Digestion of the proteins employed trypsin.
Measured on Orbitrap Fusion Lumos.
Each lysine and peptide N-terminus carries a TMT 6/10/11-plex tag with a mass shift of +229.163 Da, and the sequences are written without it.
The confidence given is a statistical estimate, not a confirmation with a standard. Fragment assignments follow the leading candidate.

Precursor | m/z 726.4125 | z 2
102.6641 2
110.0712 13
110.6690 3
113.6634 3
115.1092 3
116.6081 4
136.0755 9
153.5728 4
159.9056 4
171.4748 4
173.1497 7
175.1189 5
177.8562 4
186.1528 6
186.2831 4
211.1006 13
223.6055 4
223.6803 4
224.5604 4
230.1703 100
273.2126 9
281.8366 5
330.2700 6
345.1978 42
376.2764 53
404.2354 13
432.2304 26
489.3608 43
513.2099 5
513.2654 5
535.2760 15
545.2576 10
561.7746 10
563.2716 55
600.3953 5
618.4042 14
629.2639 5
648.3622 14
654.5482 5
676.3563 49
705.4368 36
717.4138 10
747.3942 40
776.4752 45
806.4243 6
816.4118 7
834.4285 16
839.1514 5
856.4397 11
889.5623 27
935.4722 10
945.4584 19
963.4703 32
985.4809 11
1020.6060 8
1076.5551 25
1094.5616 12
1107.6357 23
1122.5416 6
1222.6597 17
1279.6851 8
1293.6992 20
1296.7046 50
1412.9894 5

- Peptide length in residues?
  Residue count: 9.

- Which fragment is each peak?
  230.1703 is intact tag; 563.2716 is b3; 376.2764 is y1; 676.3563 is b4; 776.4752 is y5; 489.3608 is y2; 345.1978 is b1; 747.3942 is b5; 705.4368 is y4; 963.4703 is b7; 889.5623 is y6; 432.2304 is b2; 1076.5551 is b8; 1107.6357 is y8; 945.4584 is b7-18; 834.4285 is b6; 535.2760 is a3; 648.3622 is a4; 618.4042 is y3; 404.2354 is a2; 935.4722 is a7; 545.2576 is b3-18; 717.4138 is p-18^2+; 1020.6060 is y7; 816.4118 is b6-18; 600.3953 is y3-18

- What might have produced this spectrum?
  DSMLASELK
Estimated probability: 99%
Lower-ranked matches: none found

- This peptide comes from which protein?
  Ubiquitin-like protein ISG15 (ISG15, A0A8P0NKJ2), residues 27 to 35; the same sequence is also encoded elsewhere (other genes: 1).

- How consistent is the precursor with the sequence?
  The calculated m/z comes out at 726.4126, for an error of -0.2 ppm.

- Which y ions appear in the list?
  y1, y2, y3, y4, y5, y6, y7 and y8.